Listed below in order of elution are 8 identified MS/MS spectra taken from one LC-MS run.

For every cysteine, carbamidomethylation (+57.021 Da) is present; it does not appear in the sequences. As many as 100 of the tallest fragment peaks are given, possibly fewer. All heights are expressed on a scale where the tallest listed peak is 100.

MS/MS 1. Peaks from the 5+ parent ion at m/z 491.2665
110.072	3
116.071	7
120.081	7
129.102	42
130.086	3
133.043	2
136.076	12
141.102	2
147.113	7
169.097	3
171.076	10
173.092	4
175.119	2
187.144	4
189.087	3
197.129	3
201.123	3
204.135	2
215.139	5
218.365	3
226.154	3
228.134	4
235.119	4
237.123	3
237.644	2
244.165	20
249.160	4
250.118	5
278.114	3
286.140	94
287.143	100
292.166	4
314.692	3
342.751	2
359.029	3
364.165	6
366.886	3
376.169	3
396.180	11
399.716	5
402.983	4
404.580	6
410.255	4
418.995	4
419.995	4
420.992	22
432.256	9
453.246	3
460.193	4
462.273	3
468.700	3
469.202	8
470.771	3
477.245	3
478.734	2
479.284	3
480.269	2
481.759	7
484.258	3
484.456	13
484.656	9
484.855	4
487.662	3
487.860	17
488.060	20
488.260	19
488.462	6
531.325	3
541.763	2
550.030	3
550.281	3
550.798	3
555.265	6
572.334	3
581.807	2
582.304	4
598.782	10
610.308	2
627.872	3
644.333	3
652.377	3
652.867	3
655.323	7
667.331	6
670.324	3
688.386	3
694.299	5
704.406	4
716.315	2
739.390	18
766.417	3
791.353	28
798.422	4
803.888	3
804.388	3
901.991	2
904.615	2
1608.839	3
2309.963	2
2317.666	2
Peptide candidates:
1. KKPHVQKPAELNYKPGCICGK: near certain
Molecular formula: C108H178N32O29S2; Explained intensity: 29%; Protein match: Zinc finger, RING/FYVE/PHD-type (A0A0F7SJT7); Observed mass: 2451.296 Da; Order not fixed by the main ion series: P3-K7, P8-E10, Y13-K14, G16-C17
Annotation: 129.10: b2++; 791.35: y7; 488.06: prec-NH3^5 iso1; 488.26: prec-NH3^5 iso2; 487.86: prec-NH3^5; 136.08: immonium Y; 396.18: y7++; 598.78: y10++; 147.11: y1; 655.32: y11++; 364.17: y3; 488.46: prec-NH3^5 iso3; 694.30: y6; 477.25: y4; 130.09: y1-NH3; 804.39: y14++ iso1; 572.33: b10++; 110.07: immonium H; 803.89: y14++; 487.66: prec-H2O^5; 237.64: b4-NH3++; 204.14: y2; 133.04: immonium C(cam); 541.76: y9++

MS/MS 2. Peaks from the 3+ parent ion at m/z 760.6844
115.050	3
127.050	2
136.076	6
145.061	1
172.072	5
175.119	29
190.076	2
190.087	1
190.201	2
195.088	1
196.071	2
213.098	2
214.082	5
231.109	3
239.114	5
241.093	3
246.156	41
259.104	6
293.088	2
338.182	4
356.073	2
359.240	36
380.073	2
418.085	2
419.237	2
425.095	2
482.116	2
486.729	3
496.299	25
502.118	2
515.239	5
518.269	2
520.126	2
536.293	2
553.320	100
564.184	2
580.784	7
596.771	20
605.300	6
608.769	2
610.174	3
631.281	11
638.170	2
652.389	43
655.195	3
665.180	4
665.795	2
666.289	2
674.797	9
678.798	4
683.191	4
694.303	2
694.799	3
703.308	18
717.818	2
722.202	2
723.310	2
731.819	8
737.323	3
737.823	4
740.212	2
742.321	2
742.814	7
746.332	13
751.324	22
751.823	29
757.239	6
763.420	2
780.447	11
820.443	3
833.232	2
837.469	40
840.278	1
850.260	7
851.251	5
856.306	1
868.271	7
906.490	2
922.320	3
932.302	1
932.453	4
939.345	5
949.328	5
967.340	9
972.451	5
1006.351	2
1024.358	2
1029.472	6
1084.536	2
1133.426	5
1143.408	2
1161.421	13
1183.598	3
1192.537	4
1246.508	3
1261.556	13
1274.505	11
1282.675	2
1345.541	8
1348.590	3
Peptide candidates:
1. GGGIHQPNSYSSYGGNVSGSAGAR: very likely
Molecular formula: C94H142N32O35; Explained intensity: 23%; Protein match: RNA polymerase II degradation factor 1 (A0A0F7SML3); Observed mass: 2279.031 Da; Order not fixed by the main ion series: I4-Y13, N16-V17, G19-G22
Annotation: 246.16: y2; 751.82: y16-NH3++; 175.12: y1; 703.31: b14++; 674.80: b13++; 731.82: b15++; 605.30: y7; 136.08: immonium Y; 172.07: b3; 932.45: y11; 115.05: b2; 694.80: b14-NH3++; 1348.59: b13; 694.30: b14-H2O++; 666.29: b13-NH3++; 518.27: y6; 723.31: b15-NH3++; 665.80: b13-H2O++
Likely also present: THVVTTSYVSPAMK/2 at m/z 760.89, with 239.11: b2; 338.18: b3; 1084.54: y10; 1183.60: y11; 1282.68: y12

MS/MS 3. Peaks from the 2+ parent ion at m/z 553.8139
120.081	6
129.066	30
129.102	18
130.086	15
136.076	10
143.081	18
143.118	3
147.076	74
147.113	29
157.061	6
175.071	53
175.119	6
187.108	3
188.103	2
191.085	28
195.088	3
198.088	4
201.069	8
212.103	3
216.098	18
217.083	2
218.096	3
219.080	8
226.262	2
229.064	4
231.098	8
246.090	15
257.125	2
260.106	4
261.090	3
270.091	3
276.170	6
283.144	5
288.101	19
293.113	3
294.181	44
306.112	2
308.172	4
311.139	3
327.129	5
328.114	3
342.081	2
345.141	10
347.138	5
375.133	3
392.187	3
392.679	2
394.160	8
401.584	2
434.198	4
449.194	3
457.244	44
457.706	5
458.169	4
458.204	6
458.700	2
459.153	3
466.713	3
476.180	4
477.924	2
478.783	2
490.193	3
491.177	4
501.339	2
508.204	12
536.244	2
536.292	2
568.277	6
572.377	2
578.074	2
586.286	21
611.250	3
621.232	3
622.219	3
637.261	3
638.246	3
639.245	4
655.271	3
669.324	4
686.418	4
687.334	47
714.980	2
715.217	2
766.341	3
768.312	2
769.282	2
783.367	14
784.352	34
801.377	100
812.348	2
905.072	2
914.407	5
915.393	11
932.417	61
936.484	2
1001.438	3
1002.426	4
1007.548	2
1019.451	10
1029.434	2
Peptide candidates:
1. VGTYNAAVLAK: very likely
Molecular formula: C50H83N13O15; Explained intensity: 8%; Protein match: Eukaryotic translation initiation factor 2b (A0A0F7SET3); Observed mass: 1105.613 Da; Order not fixed by the main ion series: G2-Y4, A7-A10
Annotation: 147.11: y1; 129.10: a2; 130.09: y1-NH3; 136.08: immonium Y; 686.42: y7; 572.38: y6; 1007.55: y10; 501.34: y5
Likely also present: SSMNTEYFK/2 at m/z 553.74, with 175.07: b2; 294.18: y2; 306.11: b3; 457.24: y3; 586.29: y4; 687.33: y5; 801.38: y6; 932.42: y7; 1019.45: y8

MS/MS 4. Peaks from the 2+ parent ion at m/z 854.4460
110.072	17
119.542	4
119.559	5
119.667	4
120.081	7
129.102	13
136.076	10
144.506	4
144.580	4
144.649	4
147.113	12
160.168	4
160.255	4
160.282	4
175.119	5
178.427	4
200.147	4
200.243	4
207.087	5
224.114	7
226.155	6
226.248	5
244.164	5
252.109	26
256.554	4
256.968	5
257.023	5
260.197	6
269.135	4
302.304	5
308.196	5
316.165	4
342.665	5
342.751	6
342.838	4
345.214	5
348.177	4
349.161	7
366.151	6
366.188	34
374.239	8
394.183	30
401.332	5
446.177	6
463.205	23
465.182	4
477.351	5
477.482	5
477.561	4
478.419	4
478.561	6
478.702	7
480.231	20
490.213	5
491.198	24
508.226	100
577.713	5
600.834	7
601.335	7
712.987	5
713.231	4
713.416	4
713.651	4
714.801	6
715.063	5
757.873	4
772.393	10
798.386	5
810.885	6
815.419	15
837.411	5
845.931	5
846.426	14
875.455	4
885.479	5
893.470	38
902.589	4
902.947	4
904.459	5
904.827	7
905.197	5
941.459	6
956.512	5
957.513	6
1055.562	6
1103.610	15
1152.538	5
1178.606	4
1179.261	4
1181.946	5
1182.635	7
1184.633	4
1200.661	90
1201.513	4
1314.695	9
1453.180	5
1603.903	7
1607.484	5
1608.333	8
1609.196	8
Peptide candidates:
1. AANHNPPIPSSTFNLK: very likely
Molecular formula: C76H118N22O23; Explained intensity: 60%; Protein match: Phosphoribosylglycinamide formyltransferase (A0A0F7SH95); Observed mass: 1706.877 Da; Order not fixed by the main ion series: A1-H4, P7-I8, P9-F13
Annotation: 508.23: b5; 1200.66: y11; 893.47: y8; 366.19: a4; 394.18: b4; 252.11: int. NH; 491.20: b5-NH3; 463.21: int. NHNP; 480.23: a5; 110.07: immonium H; 1103.61: y10; 815.42: b8; 129.10: y1-H2O; 147.11: y1; 772.39: b15-H2O++; 1314.70: y12; 374.24: y3; 224.11: int. NH-CO; 601.34: y11++ iso1; 349.16: int. HNP; 600.83: y11++; 120.08: immonium F; 260.20: y2; 366.15: int. NHN; 798.39: b8-NH3; 845.93: prec-NH3++; 308.20: int. PPI; 490.21: b5-H2O; 875.46: y8-H2O

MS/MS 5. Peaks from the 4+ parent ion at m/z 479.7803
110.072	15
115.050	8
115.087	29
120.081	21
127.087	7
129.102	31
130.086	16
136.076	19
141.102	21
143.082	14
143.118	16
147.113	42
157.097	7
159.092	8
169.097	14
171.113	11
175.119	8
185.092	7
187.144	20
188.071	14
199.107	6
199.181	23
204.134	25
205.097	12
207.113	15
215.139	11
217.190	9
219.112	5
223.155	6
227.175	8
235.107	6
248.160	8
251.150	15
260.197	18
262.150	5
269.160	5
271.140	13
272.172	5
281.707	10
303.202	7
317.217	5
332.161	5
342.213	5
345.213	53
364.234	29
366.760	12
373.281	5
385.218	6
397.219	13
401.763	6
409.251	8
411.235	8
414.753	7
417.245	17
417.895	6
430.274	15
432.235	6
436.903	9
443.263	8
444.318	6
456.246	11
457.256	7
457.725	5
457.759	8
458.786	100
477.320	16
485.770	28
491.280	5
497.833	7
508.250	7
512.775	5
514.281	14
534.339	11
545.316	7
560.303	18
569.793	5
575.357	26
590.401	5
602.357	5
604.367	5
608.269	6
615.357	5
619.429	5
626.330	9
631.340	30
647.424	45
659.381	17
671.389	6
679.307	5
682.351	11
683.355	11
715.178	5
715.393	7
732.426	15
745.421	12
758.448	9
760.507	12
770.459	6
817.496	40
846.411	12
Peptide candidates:
1. ILHLLGIEGPK[GG]ASQPTK: near certain
Molecular formula: C86H146N24O25; Explained intensity: 33%; Protein match: Coatomer subunit gamma (A0A0F7SHC2); Observed mass: 1915.092 Da; Order not fixed by the main ion series: P10-K11, S13-Q14
Annotation: 345.21: y3; 647.42: b6; 147.11: y1; 129.10: y1-H2O; 631.34: y6; 364.23: b3; 485.77: y8++; 199.18: a2; 560.30: y5; 477.32: b4; 130.09: y1-NH3; 110.07: immonium H; 514.28: y9++; 397.22: int. GPK[GG]; 760.51: b7; 456.25: y4-NH3; 411.24: int. PK[GG]A; 248.16: y2; 227.18: b2; 590.40: b5; 569.79: y10-H2O++; 619.43: a6

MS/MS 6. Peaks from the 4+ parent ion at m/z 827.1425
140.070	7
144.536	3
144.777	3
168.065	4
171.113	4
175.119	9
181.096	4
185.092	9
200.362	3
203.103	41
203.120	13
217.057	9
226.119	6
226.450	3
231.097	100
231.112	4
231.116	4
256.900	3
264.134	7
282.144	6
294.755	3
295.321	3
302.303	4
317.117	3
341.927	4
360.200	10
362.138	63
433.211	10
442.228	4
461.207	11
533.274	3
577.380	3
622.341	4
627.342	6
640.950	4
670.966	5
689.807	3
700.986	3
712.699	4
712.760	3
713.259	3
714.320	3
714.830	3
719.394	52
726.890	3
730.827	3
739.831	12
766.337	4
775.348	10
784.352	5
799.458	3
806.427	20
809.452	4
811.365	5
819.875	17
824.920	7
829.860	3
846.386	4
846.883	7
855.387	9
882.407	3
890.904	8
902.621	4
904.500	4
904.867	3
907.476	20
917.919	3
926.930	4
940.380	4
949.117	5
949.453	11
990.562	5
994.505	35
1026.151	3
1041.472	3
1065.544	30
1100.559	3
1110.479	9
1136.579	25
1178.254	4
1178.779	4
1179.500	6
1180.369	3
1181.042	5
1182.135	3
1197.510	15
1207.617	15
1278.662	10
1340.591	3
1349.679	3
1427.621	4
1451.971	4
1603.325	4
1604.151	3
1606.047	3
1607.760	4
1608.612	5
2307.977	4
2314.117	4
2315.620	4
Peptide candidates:
1. TEMVPQGEHEDFGLSPTTAAAAASTSPGGPHVR: very likely
Molecular formula: C140H217N41O50S; Explained intensity: 61%; Protein match: Serine/threonine-protein phosphatase 2A 56 kDa regulatory subunit (A0A0F7SJ33); Observed mass: 3304.541 Da; Order not fixed by the main ion series: T1-E2, P5-S15, P16-T18, G28-V32
Annotation: 231.10: b2; 362.14: b3; 719.39: y7; 203.10: a2; 994.51: y10; 1065.54: y11; 1136.58: y12; 806.43: y8; 907.48: y9; 1207.62: y13; 203.12: int. MV-CO; 949.45: y29+++ iso1; 461.21: b4; 433.21: a4; 1278.66: y14; 360.20: y7++; 185.09: int. SP; 175.12: y1; 824.92: y18++; 226.12: int. PQ; 949.12: y29+++; 622.34: y6; 171.11: int. GL; 442.23: int. PTTAA; 231.12: int. MV; 1349.68: y15; 533.27: y11++

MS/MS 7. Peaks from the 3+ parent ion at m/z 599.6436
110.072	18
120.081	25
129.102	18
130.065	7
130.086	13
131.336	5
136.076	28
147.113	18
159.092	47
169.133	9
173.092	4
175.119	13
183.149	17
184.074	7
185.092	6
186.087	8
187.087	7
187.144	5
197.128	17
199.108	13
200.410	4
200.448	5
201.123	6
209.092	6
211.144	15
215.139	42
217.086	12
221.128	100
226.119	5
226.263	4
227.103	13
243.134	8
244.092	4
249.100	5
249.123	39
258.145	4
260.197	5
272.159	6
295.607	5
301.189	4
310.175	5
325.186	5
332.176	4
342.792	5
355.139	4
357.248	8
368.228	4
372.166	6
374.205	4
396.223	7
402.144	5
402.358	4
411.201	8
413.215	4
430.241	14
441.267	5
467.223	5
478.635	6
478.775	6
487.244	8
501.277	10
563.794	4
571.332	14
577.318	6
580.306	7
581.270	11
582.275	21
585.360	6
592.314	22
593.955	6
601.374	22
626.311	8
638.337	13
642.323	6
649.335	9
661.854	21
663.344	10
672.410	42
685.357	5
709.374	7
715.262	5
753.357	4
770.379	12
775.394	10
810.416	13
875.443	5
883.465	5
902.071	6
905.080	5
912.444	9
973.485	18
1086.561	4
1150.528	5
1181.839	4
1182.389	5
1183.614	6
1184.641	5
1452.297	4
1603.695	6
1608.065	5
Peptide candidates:
1. EIWANPIYTAHAPGTR: near certain
Molecular formula: C82H121N23O23; Explained intensity: 30%; Protein match: Squalene synthase (A0A0F7SE98); Observed mass: 1795.909 Da; Order not fixed by the main ion series: E1-I2, W3-A4, P13-T15
Annotation: 159.09: immonium W; 215.14: a2; 136.08: immonium Y; 592.31: y11++; 973.49: y9; 110.07: immonium H; 430.24: y4; 175.12: y1; 810.42: y8; 638.34: y6; 501.28: y5; 649.34: y12++; 243.13: b2; 487.24: y9++; 411.20: b3-H2O; 709.37: y7; 396.22: int. ANPI; 372.17: int. WAN; 1183.61: y11; 226.12: int. APG; 325.19: int. NPI; 374.21: int. PIY; 413.22: y4-NH3; 1086.56: y10

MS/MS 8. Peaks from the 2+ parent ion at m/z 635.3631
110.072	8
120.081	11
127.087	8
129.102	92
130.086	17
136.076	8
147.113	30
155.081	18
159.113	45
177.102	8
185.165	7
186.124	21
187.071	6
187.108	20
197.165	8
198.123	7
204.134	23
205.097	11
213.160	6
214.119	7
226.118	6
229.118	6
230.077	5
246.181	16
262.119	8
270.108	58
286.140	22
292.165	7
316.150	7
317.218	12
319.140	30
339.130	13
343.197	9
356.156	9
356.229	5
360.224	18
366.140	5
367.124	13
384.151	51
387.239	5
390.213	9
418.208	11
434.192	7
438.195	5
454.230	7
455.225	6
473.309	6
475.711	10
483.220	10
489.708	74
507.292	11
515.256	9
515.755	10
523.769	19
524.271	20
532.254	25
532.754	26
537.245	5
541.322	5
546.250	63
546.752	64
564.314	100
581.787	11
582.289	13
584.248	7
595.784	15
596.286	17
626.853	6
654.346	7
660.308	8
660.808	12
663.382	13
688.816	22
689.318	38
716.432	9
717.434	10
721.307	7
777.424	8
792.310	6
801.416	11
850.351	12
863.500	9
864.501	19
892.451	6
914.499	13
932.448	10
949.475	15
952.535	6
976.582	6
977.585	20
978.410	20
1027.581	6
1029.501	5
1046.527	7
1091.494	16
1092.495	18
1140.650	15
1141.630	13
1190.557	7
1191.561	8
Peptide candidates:
1. KNILFSIGSYK: very likely
Molecular formula: C60H96N14O16; Explained intensity: 14%; Protein match: Ammonium-dependent carbamoyl phosphate synthetase (A0A0F7SR08); Observed mass: 1268.712 Da; Order not fixed by the main ion series: S6-I7, G8-Y10
Annotation: 129.10: y1-H2O; 147.11: y1; 130.09: y1-NH3; 1141.63: y10; 914.50: y8; 120.08: immonium F; 801.42: y7; 136.08: immonium Y; 454.23: y4; 654.35: y6; 1027.58: y9; 626.85: prec-NH3++; 226.12: b2-NH3; 356.23: b3
Likely also present: KYLFGSVGVLGK/2 at m/z 634.37, with 204.13: y2; 292.17: b2; 317.22: y3; 473.31: y5; 716.43: y8; 863.50: y9; 976.58: y10

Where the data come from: Biological source: Phaffia rhodozyma. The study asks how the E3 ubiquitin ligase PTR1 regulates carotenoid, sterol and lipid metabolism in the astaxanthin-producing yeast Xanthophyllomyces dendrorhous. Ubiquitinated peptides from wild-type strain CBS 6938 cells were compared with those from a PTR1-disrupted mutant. Recorded for this sample: strain: CBS 6938; genotype: wild type; material: cells; time: 12 h culture; extract: K-ε-GG ubiquitin remnant peptide enrichment. Digestion of the proteins employed trypsin. Fragmentation was carried out by HCD, with Q Exactive HF-X as the instrument.